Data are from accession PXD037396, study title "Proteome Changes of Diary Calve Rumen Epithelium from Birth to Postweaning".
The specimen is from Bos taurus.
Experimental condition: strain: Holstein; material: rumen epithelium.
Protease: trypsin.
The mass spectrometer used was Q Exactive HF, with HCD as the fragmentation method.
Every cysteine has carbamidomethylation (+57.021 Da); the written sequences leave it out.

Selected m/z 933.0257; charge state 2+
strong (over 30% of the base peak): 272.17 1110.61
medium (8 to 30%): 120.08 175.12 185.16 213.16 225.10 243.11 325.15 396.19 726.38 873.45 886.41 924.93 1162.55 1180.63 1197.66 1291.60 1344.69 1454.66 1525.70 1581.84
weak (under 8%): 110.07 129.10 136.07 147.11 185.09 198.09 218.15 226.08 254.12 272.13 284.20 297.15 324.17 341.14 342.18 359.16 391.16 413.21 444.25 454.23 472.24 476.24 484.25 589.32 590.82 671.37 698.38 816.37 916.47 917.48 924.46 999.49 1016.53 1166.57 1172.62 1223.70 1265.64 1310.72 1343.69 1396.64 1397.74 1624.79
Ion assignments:
- 175.12: y1
- 185.16: a2
- 213.16: b2
- 272.17: y2
- 284.20: b3
- 359.16: int. PSSS
- 484.25: y4
- 698.38: y6
- 1110.61: y10
- 1223.70: y11
- 1310.72: y12
- 1397.74: y13
- 1581.84: y15
Top hit: VIAPSSSLPTTLTIPDPR
Conf.: 0.99
Lower-ranked matches: none
Elemental formula: C83H141N21O27 | Theoretical neutral mass: 1864.0306 Da | Precursor error: +3.4 ppm | Explained intensity: 38% | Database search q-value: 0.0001 | Organism: Bos taurus | Precursor neutral mass: 1864.037 Da | Order taken from the database: V1-I2, P4-S5, P9-L12, T13-I14, P15-D16